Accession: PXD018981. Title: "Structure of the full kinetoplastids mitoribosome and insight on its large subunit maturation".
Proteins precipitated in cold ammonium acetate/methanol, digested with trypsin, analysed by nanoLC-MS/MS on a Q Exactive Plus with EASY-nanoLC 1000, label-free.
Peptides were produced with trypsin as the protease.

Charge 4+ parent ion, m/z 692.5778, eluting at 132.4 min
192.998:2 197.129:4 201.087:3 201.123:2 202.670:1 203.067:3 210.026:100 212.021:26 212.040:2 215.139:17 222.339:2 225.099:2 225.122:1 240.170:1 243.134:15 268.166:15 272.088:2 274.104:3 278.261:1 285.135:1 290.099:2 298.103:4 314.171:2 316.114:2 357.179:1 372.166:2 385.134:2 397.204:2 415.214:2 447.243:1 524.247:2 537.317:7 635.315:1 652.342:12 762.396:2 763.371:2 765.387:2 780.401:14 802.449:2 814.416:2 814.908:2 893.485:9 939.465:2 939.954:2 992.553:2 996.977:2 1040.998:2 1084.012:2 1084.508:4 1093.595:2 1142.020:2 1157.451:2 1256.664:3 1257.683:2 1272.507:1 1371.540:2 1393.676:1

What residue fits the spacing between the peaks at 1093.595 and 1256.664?
Between the peaks lies a gap of 163.069, matching tyrosine (Y), for which the residue mass is 163.063.

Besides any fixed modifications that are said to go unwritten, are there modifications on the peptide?
No.

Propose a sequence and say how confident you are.
ATLEADSSDSYSHFYTVLQDFSRK - 99%

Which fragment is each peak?
537.317 (y4+) | 652.342 (y5+) | 780.401 (y6+) | 893.485 (y7+) | 447.243 (y7++) | 992.553 (y8+) | 1093.595 (y9+) | 1256.664 (y10+) | 814.416 (y13++) | 939.465 (y15++) | 996.977 (y16++) | 1084.012 (y18++) | 635.315 (y5-NH3+) | 762.396 (y6-H2O+) | 763.371 (y6-NH3+) | 268.166 (b3-H2O+) | 397.204 (b4-H2O+) | 272.088 (int DSS-H2O) | 274.104 (int ADS) | 290.099 (int DSS) | 298.103 (int EAD-H2O) | 314.171 (int LEA) | 316.114 (int EAD) | 357.179 (int LQD) | 372.166 (int SHF) | 1084.508 (y18++ isotope)